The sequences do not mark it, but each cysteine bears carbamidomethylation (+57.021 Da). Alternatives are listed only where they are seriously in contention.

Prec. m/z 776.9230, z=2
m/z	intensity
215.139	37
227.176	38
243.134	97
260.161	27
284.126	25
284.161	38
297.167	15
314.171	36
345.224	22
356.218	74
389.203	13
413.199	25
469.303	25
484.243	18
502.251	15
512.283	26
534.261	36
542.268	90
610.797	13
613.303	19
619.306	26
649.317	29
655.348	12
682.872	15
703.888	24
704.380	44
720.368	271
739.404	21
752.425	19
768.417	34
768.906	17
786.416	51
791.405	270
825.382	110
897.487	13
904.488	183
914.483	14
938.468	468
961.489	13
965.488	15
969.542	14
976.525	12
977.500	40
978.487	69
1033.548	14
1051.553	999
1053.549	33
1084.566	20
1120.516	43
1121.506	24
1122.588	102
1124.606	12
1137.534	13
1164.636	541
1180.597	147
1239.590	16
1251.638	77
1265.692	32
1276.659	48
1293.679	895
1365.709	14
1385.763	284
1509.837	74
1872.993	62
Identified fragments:
y3 +IAG: 260.161
y4 +E: 389.203
b5: 542.268
b8 +PGE: 825.382
b8 2+: 413.199
b9 +I: 938.468
b10 +L: 1051.553
b11 +I: 1164.636
b12 +E: 1293.679
b13 2+ +I: 703.888
b14 2+ +A: 739.404
b10-H2O: 1033.548
b12-NH3: 1276.659
a12: 1265.692
EI-CO internal: 215.139
IL internal: 227.176
EI internal: 243.134
PGE internal: 284.126
EIA internal: 314.171
EIL internal: 356.218
EILI internal: 469.303
Best match: GDRVNPGEILIEIAG, firm, 99%
Modified residues: none
Mass error: +3.7 ppm
Explained intensity: 61%
Measured neutral mass: 1551.831 Da

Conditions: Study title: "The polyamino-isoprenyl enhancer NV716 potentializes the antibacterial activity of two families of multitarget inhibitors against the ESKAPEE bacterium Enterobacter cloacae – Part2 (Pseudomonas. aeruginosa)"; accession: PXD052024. Taxon: Pseudomonas aeruginosa BWHPSA046. Experimental condition: strain: PAO1; material: total cell lysate; extract: streptavidin enrichment of desthiobiotin-clicked proteins. enzyme=trypsin. Instrument = Q Exactive Plus. Fragments with a clear isotope pattern were recalculated as singly charged ions.